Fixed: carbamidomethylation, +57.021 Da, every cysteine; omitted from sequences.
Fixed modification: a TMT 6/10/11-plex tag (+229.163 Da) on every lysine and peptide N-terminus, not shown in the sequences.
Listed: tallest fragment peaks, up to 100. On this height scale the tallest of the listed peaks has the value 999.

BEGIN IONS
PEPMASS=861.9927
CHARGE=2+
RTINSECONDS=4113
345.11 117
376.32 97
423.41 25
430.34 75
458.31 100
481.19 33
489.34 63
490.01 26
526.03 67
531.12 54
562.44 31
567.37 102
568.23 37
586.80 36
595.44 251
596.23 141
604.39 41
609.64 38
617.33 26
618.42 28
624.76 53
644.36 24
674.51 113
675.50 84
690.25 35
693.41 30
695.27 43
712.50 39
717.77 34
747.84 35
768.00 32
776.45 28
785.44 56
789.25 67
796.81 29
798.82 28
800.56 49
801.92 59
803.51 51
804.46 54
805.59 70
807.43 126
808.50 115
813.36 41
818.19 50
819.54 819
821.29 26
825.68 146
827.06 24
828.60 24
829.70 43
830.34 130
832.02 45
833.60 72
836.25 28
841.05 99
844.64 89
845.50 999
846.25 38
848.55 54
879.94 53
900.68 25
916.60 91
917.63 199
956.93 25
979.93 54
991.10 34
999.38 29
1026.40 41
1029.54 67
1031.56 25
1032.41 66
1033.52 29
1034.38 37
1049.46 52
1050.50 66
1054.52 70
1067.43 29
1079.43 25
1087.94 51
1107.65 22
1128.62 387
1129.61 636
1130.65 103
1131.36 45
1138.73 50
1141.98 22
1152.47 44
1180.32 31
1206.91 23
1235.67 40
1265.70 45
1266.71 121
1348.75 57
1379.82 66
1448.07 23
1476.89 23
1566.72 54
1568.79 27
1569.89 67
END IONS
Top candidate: DLHPDLEGQLK (0.99)
Modifications: only the fixed ones; Monoisotopic mass: 1721.9718 Da; Intensity explained: 20%; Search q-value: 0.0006; From protein: UDP-glucose:glycoprotein glucosyltransferase 1 (UGGT1, Q9NYU2); Organism: Homo sapiens; Observed mass: 1721.971 Da; Order not shown by the fragments: P4-D5, G8-Q9
Annotation: 345.11 is b1; 376.32 is y1; 430.34 is a2; 458.31 is b2; 489.34 is y2; 567.37 is a3; 595.44 is b3; 674.51 is y4; 785.44 is y5-H2O; 803.51 is y5; 807.43 is b5; 916.60 is y6; 1128.62 is y8; 1265.70 is y9

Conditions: Sample origin: Homo sapiens. The sample: fraction: 18. The peptides come from proteins digested with trypsin. The instrument was Orbitrap Fusion Lumos, and the fragmentation method was CID. Low-resolution MS/MS; allow 0.5 m/z on fragment masses.